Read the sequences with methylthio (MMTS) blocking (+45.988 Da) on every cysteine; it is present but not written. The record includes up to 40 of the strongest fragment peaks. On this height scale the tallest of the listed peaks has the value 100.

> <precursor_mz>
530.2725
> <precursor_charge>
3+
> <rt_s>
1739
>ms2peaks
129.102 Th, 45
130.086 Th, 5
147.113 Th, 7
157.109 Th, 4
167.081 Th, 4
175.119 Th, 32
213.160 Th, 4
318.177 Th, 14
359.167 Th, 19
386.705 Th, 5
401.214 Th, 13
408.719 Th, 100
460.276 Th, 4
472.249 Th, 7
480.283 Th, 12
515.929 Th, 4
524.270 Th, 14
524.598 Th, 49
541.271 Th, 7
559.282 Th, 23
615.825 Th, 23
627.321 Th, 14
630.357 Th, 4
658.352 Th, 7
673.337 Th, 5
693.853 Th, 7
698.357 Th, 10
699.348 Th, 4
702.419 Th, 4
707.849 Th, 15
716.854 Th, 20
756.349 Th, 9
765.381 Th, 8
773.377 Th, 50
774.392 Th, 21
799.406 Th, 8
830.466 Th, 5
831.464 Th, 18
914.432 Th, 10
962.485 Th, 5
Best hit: RSDISVDTASRPER
Probability: 0.99
PTMs: none
Chemical formula: C63H109N23O25
Monoisotopic mass: 1587.7965 Da
Precursor error: -0.5 ppm
Explained intensity: 72%
Measured neutral mass: 1587.796 Da
Peak annotations: 157.109 is y1-H2O, 175.119 is y1, 359.167 is b3, 401.214 is y3, 408.719 is y7(2+), 472.249 is b4, 524.270 is precursor-H2O(3+), 524.598 is precursor-NH3(3+), 541.271 is b5-H2O, 559.282 is b5, 615.825 is y11(2+), 627.321 is y5-NH3, 630.357 is a6, 658.352 is b6, 673.337 is y12(2+), 698.357 is y6-NH3, 707.849 is b13(2+), 716.854 is y13(2+), 756.349 is b7-NH3, 773.377 is b7, 799.406 is y7-NH3, 914.432 is y8-NH3

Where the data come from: Biological source: Marchantia polymorpha. The proteins had been digested by trypsin. Acquired on Orbitrap Exploris 480 with HCD.